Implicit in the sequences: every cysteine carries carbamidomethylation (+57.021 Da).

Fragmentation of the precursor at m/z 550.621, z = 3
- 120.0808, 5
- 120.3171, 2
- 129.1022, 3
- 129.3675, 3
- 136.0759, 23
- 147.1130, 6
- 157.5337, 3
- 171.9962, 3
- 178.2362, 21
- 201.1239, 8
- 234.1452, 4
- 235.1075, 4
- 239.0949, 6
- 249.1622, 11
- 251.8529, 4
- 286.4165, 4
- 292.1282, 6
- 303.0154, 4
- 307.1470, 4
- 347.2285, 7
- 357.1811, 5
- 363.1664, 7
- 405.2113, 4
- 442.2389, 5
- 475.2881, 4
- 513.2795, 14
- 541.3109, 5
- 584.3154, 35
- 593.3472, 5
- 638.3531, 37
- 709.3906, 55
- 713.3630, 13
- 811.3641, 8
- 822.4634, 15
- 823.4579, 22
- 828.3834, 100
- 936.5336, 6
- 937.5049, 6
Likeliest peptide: [+43.0058]-RIEAAEDIAYQLSK
Chance of being right: 85%
Bond coverage: 11 of 13 | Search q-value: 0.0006 | Neutral mass: 1648.841 Da | Residues whose order the peaks leave open: R1-E3
Annotated peaks:
- 120.0808, 5 = unknown
- 120.3171, 2 = unknown
- 129.1022, 3 = y1-H2O
- 129.3675, 3 = unknown
- 136.0759, 23 = immonium Y
- 147.1130, 6 = y1
- 157.5337, 3 = unknown
- 171.9962, 3 = unknown
- 178.2362, 21 = unknown
- 201.1239, 8 = int LS
- 234.1452, 4 = y2
- 235.1075, 4 = int AY
- 239.0949, 6 = unknown
- 249.1622, 11 = unknown
- 251.8529, 4 = unknown
- 286.4165, 4 = unknown
- 292.1282, 6 = int YQ
- 303.0154, 4 = unknown
- 307.1470, 4 = unknown
- 347.2285, 7 = y3
- 357.1811, 5 = b6²⁺
- 363.1664, 7 = int AYQ
- 405.2113, 4 = int YQL
- 442.2389, 5 = b3
- 475.2881, 4 = y4
- 513.2795, 14 = b4
- 541.3109, 5 = unknown
- 584.3154, 35 = b5
- 593.3472, 5 = unknown
- 638.3531, 37 = y5
- 709.3906, 55 = y6
- 713.3630, 13 = b6
- 811.3641, 8 = b7-NH3
- 822.4634, 15 = y7
- 823.4579, 22 = unknown
- 828.3834, 100 = b7
- 936.5336, 6 = unknown
- 937.5049, 6 = y8

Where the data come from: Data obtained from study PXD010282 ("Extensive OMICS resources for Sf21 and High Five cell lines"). Species in the dataset: Spodoptera frugiperda and Trichoplusia ni. Sample conditions: strain: High Five; material: cells; extract: tryptic peptides, high pH reversed-phase prefractionated; method: MaxQuant Andromeda peak list, HCD FTMS. The proteins underwent trypsin digestion. Where isotope peaks gave a fragment's charge, it was converted to its singly charged m/z.